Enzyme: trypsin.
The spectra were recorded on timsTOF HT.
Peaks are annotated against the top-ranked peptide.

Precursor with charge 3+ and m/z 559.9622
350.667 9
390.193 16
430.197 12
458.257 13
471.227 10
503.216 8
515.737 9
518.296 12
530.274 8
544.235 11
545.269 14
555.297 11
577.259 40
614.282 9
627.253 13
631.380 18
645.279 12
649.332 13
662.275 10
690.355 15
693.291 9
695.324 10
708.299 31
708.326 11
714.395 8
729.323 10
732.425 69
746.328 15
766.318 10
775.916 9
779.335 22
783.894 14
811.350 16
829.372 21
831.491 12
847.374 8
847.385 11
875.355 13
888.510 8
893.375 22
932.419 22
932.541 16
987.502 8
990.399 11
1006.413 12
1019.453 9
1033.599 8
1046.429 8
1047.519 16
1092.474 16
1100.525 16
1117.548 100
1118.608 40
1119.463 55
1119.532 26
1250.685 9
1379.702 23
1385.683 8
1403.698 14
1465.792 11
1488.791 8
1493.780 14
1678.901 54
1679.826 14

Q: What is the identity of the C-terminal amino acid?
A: That is lysine (K).

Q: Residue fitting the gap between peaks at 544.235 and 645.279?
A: The spacing of 101.044 matches threonine (T), whose residue mass is 101.048.

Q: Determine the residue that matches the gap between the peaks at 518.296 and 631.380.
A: It works out to 113.084, which fits leucine or isoleucine (L/I) (residue mass 113.084).

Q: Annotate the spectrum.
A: y(3) +DQK at 390.19, y(4) +K at 518.30, y(5) +L at 631.38, y(6) +T at 732.43, y(7) +V at 831.49, y(8) +T at 932.54, y(9) +T at 1033.60, b(4) at 430.20, b(5) +N at 544.24, b(6) +T at 645.28, b(7) +T at 746.33, b(8) +T at 847.37, b(13) at 1403.70, y(8)-NH3++ at 458.26, y(13)-NH3 at 1488.79, b(8)-H2O at 829.37, b(10)-NH3++ at 515.74, b(13)-H2O at 1385.68

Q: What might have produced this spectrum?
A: N(deam)GKENTTTVTLKDQK (highly likely, 95%)